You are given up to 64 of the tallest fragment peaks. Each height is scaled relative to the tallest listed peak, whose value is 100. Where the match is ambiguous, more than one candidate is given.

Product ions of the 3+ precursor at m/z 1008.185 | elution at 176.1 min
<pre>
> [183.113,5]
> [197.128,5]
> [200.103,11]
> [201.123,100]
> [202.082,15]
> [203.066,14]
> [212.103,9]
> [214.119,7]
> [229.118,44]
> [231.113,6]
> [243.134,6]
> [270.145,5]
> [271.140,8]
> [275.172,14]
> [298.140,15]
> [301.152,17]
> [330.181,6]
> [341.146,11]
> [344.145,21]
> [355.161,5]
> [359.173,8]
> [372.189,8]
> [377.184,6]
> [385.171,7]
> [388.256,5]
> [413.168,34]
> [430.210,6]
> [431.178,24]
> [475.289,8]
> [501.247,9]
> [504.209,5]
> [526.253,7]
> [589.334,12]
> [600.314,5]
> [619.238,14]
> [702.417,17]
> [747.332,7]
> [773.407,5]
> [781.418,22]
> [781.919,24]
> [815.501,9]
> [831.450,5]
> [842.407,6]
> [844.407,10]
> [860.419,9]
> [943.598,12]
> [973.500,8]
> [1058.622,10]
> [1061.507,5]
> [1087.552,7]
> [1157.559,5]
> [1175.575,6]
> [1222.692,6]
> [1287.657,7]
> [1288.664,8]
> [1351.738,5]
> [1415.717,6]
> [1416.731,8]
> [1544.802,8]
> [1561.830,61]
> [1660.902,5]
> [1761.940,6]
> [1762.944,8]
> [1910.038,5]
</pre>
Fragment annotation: y3 at 275.172, y4 at 388.256, y5 at 475.289, y6 at 589.334, y7 at 702.417, y8 at 815.501, y9 at 943.598, y10 at 1058.622, y14 at 1561.830, y14²⁺ at 781.418, y15 at 1660.902, y16 at 1761.940, b2 at 229.118, b3 at 344.145, b4 at 431.178, b8 at 844.407, y14-NH3 at 1544.802, b4-H2O at 413.168, b5-H2O at 526.253, a2 at 201.123, int VP at 197.128, int AQ at 200.103, int SN at 202.082, int DS at 203.066, int PN at 212.103, int NV at 214.119, int AAQ at 271.140, int SNV at 301.152, int PNE at 341.146, int QFT-H2O at 359.173, int SNVA at 372.189, int QFT at 377.184, int PNEY at 504.209, int PNEYD at 619.238, int PNEYDK at 747.332, y14²⁺+i at 781.919, y16+i at 1762.944
Putative IDs: {"DIDSISNVAAQFTVPNEYDKLLNSIGAK": 0.99}
Modifications: none
Chemical formula: C133H212N34O46
Calculated mass: 3021.5295 Da
Matched intensity: 78%
Bond coverage: 15 of 27
Source protein: Peptidase, M16 family (CT1548, Q8KC77)
Residues the ladder does not order: D1-I2, I5-V8, A9-F12, P15-Y18, G26-K28

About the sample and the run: Derived from Chlorobaculum tepidum TLS. Sample conditions: material: whole cell lysate; time: 40 hours post incubation. Proteins were subjected to digestion with trypsin. Method used for fragmentation: HCD.